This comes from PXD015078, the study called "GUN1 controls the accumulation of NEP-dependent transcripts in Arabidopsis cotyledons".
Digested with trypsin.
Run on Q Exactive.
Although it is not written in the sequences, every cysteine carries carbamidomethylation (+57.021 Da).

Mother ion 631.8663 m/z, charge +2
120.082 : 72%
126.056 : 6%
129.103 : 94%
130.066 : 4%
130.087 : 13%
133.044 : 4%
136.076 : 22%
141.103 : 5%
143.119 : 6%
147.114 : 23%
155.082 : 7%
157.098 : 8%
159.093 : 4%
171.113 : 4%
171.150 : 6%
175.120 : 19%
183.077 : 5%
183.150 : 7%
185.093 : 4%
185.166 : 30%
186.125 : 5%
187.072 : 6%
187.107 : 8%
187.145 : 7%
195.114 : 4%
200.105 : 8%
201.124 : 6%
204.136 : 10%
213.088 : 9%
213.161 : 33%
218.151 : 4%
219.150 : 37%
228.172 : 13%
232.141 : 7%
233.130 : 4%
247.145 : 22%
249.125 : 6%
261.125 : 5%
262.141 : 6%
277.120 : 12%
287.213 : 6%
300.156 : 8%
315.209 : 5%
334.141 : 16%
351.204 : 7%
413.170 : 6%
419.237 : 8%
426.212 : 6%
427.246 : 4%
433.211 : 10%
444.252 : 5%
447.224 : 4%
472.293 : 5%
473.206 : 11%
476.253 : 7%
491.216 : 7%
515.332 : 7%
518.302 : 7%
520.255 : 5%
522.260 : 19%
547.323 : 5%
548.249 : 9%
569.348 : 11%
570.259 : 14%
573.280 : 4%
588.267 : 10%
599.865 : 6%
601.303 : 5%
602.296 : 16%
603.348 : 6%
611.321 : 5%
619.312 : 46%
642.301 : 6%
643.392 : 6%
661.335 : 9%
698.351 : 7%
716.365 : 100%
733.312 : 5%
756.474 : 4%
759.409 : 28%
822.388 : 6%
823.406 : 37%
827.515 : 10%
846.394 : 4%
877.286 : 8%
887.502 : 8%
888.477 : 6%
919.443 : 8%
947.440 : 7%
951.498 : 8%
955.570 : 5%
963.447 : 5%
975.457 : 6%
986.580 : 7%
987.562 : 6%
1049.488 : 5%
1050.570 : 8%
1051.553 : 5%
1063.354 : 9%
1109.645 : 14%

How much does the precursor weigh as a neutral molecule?
First m/z − 1.00728, then × 2: 1261.718 Da.

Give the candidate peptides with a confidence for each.
1) LVVKPDM(+15.99)LFGK (prob. 99%)

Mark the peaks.
* 147.11 = y1+
* 204.14 = y2+
* 351.20 = y3+
* 611.32 = y5+
* 823.41 = y7+
* 951.50 = y8+
* 476.25 = y8++
* 1050.57 = y9+
* 213.16 = b2+
* 129.10 = y1-H2O+
* 130.09 = y1-NH3+
* 186.13 = y2-H2O+
* 187.11 = y2-NH3+
* 547.32 = y5-CH4SO+
* 759.41 = y7-CH4SO+
* 887.50 = y8-CH4SO+
* 444.25 = y8-CH4SO++
* 185.17 = a2+
* 599.87 = parent-CH4SO++
* 473.21 = internal PDM(+15.99)L
* 120.08 = F immonium

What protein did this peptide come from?
ATP-citrate synthase alpha chain protein 1 (ACLA-1, Q9SGY2), residues 55 to 65 (other genes whose proteins hold it: 7).

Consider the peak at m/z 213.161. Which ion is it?
Ion: b2+. m/z: 213.161. Corresponds to the first 2 residues (LV), charge 1+.

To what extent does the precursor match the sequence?
Calculation gives m/z 631.8625, hence an error of +6.0 ppm.